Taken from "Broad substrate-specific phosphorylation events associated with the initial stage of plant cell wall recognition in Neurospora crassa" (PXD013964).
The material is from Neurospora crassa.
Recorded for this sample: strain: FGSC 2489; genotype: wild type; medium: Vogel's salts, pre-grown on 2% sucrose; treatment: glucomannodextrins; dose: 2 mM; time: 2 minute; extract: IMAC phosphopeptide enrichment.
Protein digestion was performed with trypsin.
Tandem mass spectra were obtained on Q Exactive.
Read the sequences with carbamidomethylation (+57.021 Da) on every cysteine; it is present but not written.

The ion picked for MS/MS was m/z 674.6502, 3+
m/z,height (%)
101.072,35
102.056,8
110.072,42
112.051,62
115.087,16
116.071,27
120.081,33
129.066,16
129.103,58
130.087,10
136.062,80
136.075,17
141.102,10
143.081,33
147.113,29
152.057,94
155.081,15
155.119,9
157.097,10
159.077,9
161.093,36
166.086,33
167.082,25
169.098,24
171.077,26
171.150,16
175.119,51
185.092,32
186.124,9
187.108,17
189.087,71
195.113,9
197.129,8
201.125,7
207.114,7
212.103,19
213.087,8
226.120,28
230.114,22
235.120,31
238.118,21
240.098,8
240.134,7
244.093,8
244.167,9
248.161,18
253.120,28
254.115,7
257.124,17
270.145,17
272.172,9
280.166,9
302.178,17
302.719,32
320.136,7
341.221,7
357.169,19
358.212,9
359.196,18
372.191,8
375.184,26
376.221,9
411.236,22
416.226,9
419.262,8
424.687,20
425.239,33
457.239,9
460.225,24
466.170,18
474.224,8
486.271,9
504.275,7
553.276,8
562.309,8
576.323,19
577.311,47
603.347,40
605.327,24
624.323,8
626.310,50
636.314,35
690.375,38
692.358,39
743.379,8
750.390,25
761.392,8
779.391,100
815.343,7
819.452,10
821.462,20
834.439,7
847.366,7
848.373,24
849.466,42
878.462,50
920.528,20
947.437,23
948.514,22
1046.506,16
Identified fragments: imm(Q) at 101.072, y2-NH3++ at 116.071, y1-H2O+ at 129.103, y1-NH3+ at 130.087, y1+ at 147.113, a2+ at 161.093, b2-H2O+ at 171.077, b2+ at 189.087, y2+ at 248.161, b3-H2O+ at 270.145, y3-H2O+ at 358.212, y3-NH3+ at 359.196, y3+ at 376.221, b8-H3PO4++ at 424.687, b9-H3PO4++ at 474.224, y4-H2O+ at 486.271, y4+ at 504.275, y5+ at 605.327, y6+ at 692.358, y7+ at 779.391, b8-H3PO4+ at 848.373, y8+ at 878.462, b9-H3PO4+ at 947.437, b10-H3PO4+ at 1046.506
Interpretation: STVS[Phospho]RPAS[Phospho]VVVSSTQQTK
P(correct): 0.80
Next best: ST[Phospho]VSRPAS[Phospho]VVVSSTQQTK (prob. 0.05); S[Phospho]TVSRPAS[Phospho]VVVSSTQQTK (prob. 0.05)
Same sequence; the site is what is uncertain.
Protein: Myb transcription factor (NCU02315, V5ILL9); Taxon: Neurospora crassa